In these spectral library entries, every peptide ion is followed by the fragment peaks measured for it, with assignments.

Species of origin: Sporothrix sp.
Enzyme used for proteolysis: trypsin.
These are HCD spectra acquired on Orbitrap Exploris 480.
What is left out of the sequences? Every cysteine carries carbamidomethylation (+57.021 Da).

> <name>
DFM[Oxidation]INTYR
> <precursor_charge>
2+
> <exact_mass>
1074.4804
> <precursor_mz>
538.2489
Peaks
    120.081:781 = imm F
    129.102:999
    130.066:238
    130.086:291
    132.081:138
    136.076:897 = imm Y
    143.118:195
    147.113:432
    149.045:367
    155.082:213
    156.077:187
    159.077:246
    159.092:751
    167.055:194
    169.134:274
    170.060:390
    173.129:211
    175.119:892 = y1
    183.113:151
    183.149:199
    185.093:151
    185.165:474
    187.108:236
    187.144:390
    197.129:253
    201.123:335
    210.026:160
    211.145:156
    213.161:188
    215.139:324
    221.091:156
    229.120:138
    233.131:199
    234.146:228
    235.108:768 = a2
    240.098:152
    244.130:206
    244.166:189
    253.228:213
    261.125:190
    263.102:163 = b2
    281.051:193
    283.050:280
    299.062:625
    301.060:751
    325.674:160
    387.188:172
    397.209:227
    410.135:163 = b3
    417.036:568
    428.263:433
    439.232:149 = y3
    506.255:137
    553.275:509 = y4
    554.271:175
    591.323:522
    650.344:355
    666.357:681 = y5
    690.398:372
    712.331:217
    749.395:385 = y6-CH4SO
    805.421:863
    813.395:208 = y6
    826.385:267
$$$$
Estimated probability: 99%

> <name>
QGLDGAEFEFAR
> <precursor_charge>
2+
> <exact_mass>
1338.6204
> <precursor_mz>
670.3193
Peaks
    120.081:999 = imm F
    129.066:225
    129.102:879
    136.076:682
    143.118:239
    147.077:162
    147.113:266
    155.081:251
    158.093:169 = a2
    159.077:155
    159.092:178
    168.077:180 = b2-H2O
    169.098:154
    171.077:177
    171.113:245
    173.092:177
    175.119:637 = y1
    183.149:388
    185.165:180
    186.088:257 = b2
    187.108:184
    197.129:185
    199.181:159
    200.140:252
    201.124:231
    211.144:281
    213.088:178
    213.161:156
    215.140:348
    216.098:152
    226.120:294
    227.104:177
    228.135:169
    229.156:659
    230.114:304
    240.134:369
    242.150:175
    243.135:256
    244.131:480
    244.167:227
    254.151:164
    272.126:218
    286.141:167 = internal-GLD
    288.204:256
    299.173:180 = b3
    341.184:236
    342.203:214
    393.224:175 = y3
    396.187:203 = b4-H2O
    399.226:346
    428.215:247
    454.196:170 = b5-NH3
    661.315:505 = precursor-H2O++
    714.399:185
    785.446:464
    798.378:379 = y6
    869.417:164 = y7
    884.507:193
    926.436:484 = y8
    959.503:347
    1012.571:405
    1027.617:462
    1041.465:483 = y9
    1083.602:208
$$$$
Estimated probability: 99%